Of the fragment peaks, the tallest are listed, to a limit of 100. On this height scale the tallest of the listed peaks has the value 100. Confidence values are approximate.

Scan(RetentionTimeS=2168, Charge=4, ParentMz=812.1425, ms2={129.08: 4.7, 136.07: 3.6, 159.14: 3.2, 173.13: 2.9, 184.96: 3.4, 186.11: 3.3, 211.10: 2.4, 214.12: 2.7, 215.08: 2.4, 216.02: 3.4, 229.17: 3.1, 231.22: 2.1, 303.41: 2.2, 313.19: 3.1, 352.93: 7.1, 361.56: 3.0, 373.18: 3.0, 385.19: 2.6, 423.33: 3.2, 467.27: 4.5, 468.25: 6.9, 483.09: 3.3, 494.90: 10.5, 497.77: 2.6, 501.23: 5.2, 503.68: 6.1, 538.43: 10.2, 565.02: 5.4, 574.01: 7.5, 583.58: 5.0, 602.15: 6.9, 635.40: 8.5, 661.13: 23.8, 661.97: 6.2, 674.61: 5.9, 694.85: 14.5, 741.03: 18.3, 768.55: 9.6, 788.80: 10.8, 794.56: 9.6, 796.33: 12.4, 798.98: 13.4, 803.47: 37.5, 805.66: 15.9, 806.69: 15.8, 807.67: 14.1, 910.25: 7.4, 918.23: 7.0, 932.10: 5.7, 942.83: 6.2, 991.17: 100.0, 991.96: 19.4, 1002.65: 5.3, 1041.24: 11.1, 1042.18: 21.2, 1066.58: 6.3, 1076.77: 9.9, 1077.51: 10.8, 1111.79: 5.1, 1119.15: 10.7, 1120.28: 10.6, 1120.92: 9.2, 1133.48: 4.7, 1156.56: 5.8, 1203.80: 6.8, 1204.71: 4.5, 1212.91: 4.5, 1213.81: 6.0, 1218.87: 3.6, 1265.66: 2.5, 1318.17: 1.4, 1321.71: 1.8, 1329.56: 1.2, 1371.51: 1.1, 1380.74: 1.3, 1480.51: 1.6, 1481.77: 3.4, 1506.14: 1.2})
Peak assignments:
mz,ion
129.08,y1-H2O
136.07,imm(Y)
231.22,y4++
468.25,b9++
494.90,b10-H2O++
635.40,b6
661.13,y18+++
694.85,y19+++
741.03,y14++
796.33,y15-NH3++ or y15-H2O++
803.47,b8-H2O
932.10,b18++
991.17,y18++
1041.24,y19++
1077.51,y20++
1120.92,y21++
1265.66,b13
Likeliest peptide: QHGVNVSVNASATPFQQPSGYGSHGYNTGRK
Assignment confidence: high
PTMs: none | Chemical formula: C139H209N45O46 | Error: +0.3 ppm | Bonds covered: 9 of 30 | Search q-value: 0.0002 | Precursor neutral mass: 3244.541 Da | Stretches of unproven order: Q1-V6, S7-N9, P14-Q17, S19-N27, T28-K31

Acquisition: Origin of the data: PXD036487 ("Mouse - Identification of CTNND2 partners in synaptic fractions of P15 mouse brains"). Organism: Mus musculus. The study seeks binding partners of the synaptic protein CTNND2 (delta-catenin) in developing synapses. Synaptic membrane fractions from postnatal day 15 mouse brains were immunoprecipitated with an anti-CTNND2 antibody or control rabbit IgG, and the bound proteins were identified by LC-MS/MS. Sample conditions: strain: Swiss; material: brain synaptic membrane fraction; time: postnatal day 15. Digestion enzyme: trypsin. Peptides were fragmented with HCD and the spectra were recorded on Orbitrap Fusion. Low-resolution MS/MS; allow 0.5 m/z on fragment masses.